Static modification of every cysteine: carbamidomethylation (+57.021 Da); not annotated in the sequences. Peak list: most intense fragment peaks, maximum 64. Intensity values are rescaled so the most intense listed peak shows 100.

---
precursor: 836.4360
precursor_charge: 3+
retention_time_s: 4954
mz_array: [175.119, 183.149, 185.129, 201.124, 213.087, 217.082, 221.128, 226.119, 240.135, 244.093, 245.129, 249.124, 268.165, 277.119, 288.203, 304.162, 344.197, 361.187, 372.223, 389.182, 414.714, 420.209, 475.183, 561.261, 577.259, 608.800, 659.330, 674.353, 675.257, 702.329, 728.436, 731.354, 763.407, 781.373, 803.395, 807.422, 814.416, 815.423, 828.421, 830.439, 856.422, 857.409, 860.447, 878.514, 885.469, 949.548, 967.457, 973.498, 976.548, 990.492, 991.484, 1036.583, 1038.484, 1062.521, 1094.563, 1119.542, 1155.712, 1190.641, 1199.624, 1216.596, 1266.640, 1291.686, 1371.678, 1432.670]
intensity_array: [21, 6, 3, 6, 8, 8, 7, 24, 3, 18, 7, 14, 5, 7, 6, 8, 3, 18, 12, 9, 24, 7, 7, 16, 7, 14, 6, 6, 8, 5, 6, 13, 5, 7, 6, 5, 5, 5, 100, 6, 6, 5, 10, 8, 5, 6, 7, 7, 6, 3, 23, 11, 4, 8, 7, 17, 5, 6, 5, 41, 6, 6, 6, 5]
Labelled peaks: 175.12: y1 +R | 304.16: y2 +E | 561.26: y5 +GAE | 674.35: y6 +I | 828.42: y8 +PG | 414.71: y8^2+ | 991.48: y9 +Y | 1062.52: y10 +A | 1119.54: y11 +G | 1216.60: y12 +P | 608.80: y12^2+ | 659.33: y13^2+ +T | 1432.67: y14 +D | 277.12: b2 +FE | 728.44: b6 | 976.55: b8 +TF | 1190.64: b10 +VD | 1291.69: b11 +T | 249.12: a2 | 217.08: int. DT | 226.12: int. PGA | 268.17: int. PGI | 389.18: int. PGAY
First choice: FEKPILTFVDTPGAYPGIGAEER
Confidence: very high, 99%
Mods: none | Calculated mass: 2506.2744 Da | Mass error: +4.7 ppm | Matched intensity: 57% | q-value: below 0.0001 | From protein: Acetyl-coenzyme A carboxylase carboxyl transferase subunit alpha (accA, Q1D555) | Residues: 153-175

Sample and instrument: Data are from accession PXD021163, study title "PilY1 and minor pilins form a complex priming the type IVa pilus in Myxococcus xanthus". Source organism: Myxococcus xanthus DK 1622. Conditions of this sample: strain: DK1622 derivative. Digestion was done with trypsin. The mass spectrometer used for acquisition was Q Exactive.